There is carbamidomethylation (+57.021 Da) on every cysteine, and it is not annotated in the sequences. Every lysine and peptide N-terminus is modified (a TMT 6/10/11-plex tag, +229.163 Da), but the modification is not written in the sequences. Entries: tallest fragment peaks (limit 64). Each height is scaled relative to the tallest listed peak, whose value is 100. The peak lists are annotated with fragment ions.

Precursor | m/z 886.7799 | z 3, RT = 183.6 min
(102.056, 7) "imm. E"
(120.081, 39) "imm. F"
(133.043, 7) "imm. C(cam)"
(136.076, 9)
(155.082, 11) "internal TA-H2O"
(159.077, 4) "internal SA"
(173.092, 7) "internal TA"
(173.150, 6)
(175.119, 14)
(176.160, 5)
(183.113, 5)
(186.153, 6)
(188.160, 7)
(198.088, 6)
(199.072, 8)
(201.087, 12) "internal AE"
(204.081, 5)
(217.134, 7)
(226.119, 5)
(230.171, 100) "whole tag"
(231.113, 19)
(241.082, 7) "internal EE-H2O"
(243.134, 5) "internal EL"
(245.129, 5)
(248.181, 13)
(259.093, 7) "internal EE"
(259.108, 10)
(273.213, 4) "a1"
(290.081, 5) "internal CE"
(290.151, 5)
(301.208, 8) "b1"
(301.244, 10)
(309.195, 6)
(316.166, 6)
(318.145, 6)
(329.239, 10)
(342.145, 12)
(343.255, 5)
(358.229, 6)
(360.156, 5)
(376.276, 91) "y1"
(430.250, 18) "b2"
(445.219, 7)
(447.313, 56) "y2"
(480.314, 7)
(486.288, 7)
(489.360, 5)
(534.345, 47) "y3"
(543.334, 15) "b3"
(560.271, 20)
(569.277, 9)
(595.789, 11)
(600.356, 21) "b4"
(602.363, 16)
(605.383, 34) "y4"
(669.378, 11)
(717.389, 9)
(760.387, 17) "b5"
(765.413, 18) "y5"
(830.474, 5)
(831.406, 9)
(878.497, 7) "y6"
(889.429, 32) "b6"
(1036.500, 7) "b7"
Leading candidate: AELGCEFTAVGSAEELCASAK [0.99]
Modifications: only the fixed ones
Calculated mass: 2657.3082 Da
Precursor mass error: +3.6 ppm
Matched intensity: 65%
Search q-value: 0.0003
Measured neutral mass: 2657.318 Da
Residues the ladder does not order: T8-E15

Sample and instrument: The sample derives from Emiliania huxleyi. The digesting enzyme was trypsin. How were the spectra acquired? On Q Exactive HF, using HCD.